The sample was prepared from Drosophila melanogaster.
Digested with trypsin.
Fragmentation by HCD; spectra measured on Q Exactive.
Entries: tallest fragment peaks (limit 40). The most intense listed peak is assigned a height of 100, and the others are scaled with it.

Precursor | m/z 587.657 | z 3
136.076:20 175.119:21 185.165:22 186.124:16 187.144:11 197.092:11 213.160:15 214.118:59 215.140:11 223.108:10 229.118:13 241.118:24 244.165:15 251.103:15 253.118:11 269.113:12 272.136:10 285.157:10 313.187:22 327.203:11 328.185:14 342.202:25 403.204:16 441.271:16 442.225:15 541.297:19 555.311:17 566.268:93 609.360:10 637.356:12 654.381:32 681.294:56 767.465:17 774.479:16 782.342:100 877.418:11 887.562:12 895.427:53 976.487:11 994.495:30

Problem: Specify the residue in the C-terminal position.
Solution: R, that is, arginine.

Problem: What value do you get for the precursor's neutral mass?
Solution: 1759.949 Da [(m/z − 1.00728) × 3].

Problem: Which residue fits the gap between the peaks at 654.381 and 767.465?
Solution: The separation is 113.084, consistent with leucine or isoleucine (L/I) at residue mass 113.084.

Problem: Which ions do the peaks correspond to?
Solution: y1 +R (175.119) | y3 +NN (403.204) | y4 +Y (566.268) | y5 +D (681.294) | y6 +T (782.342) | y7 +L (895.427) | y8 +V (994.495) | b2 +VN (214.118) | b3 +V (313.187) | b5 +LD (541.297) | b6 +L (654.381) | b7 +I (767.465) | y2-NH3 (272.136) | y7-H2O (877.418) | y8-H2O (976.487) | b2-NH3 (197.092) | b6-NH3 (637.356) | a2 (186.124) | internal VL-CO (185.165) | internal LT-CO (187.144) | internal VL (213.160) | internal LT (215.140) | internal LD (229.118) | internal NVL (327.203) | internal VLD (328.185) | internal LDL (342.202) | internal VLDL (441.271) | imm(Y) (136.076)

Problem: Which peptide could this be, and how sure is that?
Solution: VNVLDLIVLTDYNNR
Chance of being right: 0.99